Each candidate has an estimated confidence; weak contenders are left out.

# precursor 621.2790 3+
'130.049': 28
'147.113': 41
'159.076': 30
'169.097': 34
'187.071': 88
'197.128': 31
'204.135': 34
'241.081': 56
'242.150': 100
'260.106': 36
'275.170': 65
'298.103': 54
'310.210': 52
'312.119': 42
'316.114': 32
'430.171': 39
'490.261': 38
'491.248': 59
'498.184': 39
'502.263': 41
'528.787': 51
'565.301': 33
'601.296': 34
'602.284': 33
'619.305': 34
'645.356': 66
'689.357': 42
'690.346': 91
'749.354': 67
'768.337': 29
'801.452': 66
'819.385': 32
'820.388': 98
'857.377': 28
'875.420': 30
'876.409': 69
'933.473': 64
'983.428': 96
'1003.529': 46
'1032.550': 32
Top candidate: LQWDQGEEGEAQTN(+0.98)AGK
Confidence: secure
PTMs: deamidation on N14
Chemical formula: C77H116N22O32
Intensity explained: 38%
Bond coverage: 10 of 16
From protein: Outer membrane porin (Pden_2763, A1B5Q3)
Species: Paracoccus denitrificans
Precursor neutral mass: 1860.815 Da
Order not shown by the fragments: L1-Q2, W3-E7, T13-N14
Assignments:
242.150 → b2
690.346 → y7
876.409 → y9
275.170 → y3
491.248 → y5
298.103 → int. GEE-18
147.113 → y1
430.171 → int. QWD
204.135 → y2
619.305 → y6
601.296 → y6-18
602.284 → y6-17
316.114 → int. GEE
819.385 → y8
857.377 → b7

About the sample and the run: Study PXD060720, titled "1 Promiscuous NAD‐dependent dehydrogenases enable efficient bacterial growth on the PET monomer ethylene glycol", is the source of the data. The sample was sourced from Paracoccus denitrificans SD1. The study asks which enzymes let Paracoccus denitrificans grow on the PET monomer ethylene glycol. Label-free whole-cell proteomics compared cells grown on ethylene glycol with cells grown on glyoxylate, and also profiled laboratory-evolved strains grown on ethylene glycol. Cell pellets lysed in detergent with heat and sonication, reduced (TCEP), alkylated (iodoacetamide), SP3 cleanup and tryptic digest, C18 desalting; nanoLC C18 reversed-phase, Orbitrap, data-independent acquisition. Experimental condition: material: cells. Protease for the digest: trypsin. The instrument was Orbitrap Exploris 480, and the fragmentation method was HCD.